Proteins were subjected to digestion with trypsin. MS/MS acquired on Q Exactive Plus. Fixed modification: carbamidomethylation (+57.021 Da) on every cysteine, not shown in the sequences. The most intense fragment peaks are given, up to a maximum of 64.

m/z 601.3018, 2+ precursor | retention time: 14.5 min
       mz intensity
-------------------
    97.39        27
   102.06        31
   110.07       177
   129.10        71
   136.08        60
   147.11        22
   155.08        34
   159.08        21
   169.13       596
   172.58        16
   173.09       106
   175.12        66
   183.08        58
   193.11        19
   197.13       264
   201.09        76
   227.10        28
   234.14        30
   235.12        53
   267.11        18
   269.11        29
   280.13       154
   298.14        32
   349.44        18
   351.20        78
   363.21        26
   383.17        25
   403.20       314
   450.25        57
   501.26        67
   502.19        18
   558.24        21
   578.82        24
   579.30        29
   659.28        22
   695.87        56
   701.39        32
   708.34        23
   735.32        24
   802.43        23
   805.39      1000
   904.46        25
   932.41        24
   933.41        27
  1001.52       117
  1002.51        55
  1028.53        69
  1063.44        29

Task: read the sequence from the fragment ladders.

Taking the precursor at m/z 601.3018 with its charge of 2+, we get a neutral mass of 1200.589 Da.

With water plus a proton (19.018) as the starting point, the y ladder from the C-terminus reads:
y1 147.11: +128.09 = K
y? 450.25: +303.14 = a gap that fits M(+15.99) + R (order open)
y? 579.30: +129.05 = E
y? 708.34: +129.04 = E
y? 805.39: +97.05 = P
y? 904.46: +99.07 = V
y? 1001.52: +97.06 = P
Subtracting the last y ion from MH+: 200.08 = a gap that fits A + E (order open)

The b ladder begins at 1.007 (a proton) and is read from the N-terminus:
b2 201.09: +200.08 = a gap that fits A + E (order open)
b3 298.14: +97.05 = P

The steps fix [200.08]PVPEE[303.14]K, where a mass stands for residues that they leave open.

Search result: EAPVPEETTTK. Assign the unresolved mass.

200.08 = EA (calculated 200.080)
303.14 = TTT (calculated 303.143)
The peptide's calculated mass is 1200.587 Da.

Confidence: almost certain
Ion assignments: 147.11 y1+, 450.25 y4+, 579.30 y5+, 708.34 y6+, 805.39 y7+, 403.20 y7++, 904.46 y8+, 1001.52 y9+, 501.26 y9++, 201.09 b2+, 298.14 b3+, 129.10 y1-H2O+, 183.08 b2-H2O+, 280.13 b3-H2O+, 102.06 a1+, 173.09 a2+, 169.13 PV-CO internal, 197.13 PV internal, 227.10 PE internal, 558.24 PEETT internal, 659.28 PEETTT internal